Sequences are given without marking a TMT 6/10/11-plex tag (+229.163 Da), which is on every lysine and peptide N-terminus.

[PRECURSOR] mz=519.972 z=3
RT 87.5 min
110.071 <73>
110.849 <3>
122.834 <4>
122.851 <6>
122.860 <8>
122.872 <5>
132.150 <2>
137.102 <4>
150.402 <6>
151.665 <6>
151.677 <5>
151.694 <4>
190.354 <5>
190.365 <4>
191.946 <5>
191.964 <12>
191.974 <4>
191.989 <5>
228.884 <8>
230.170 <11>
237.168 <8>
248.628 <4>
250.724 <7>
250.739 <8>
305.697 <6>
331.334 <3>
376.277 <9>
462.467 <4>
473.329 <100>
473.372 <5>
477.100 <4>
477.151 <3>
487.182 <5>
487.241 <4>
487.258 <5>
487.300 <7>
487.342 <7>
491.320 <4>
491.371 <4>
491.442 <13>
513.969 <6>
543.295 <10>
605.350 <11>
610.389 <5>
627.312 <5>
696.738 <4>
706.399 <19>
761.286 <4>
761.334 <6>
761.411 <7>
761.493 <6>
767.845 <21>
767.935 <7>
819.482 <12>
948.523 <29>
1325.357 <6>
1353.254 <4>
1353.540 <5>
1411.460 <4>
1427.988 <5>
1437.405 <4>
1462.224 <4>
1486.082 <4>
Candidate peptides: {"VFETLEHPK": "99%"}
Modifications: only the fixed ones | Theoretical neutral mass: 1556.8968 Da | Explained intensity: 52% | Cleavages seen: 6 of 8 | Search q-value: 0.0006 | Residues whose order the peaks leave open: V1-E3
Annotated peaks: 376.28 is y1 +K, 473.33 is y2 +P, 237.17 is y2++, 610.39 is y3 +H, 305.70 is y3++, 605.35 is b3 +VFE, 706.40 is b4 +T, 819.48 is b5 +L, 948.52 is b6 +E, 543.30 is b7++ +H, 513.97 is p-H2O+++, 110.07 is imm. H, 230.17 is whole tag

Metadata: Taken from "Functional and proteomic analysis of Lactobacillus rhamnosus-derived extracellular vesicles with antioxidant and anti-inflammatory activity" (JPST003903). The sample originates from Lacticaseibacillus rhamnosus. Experimental condition: strain: BS-Pro-8 (KCTC 15876BP); material: bacterial vesicles (extracellular vesicles and cell-derived vesicles, pooled); method: TMT 6-plex, nano-LC C18, Orbitrap Exploris 480; tmt channels: extracellular vesicles and cell-derived vesicles. The digestion used trypsin. Acquired with HCD fragmentation.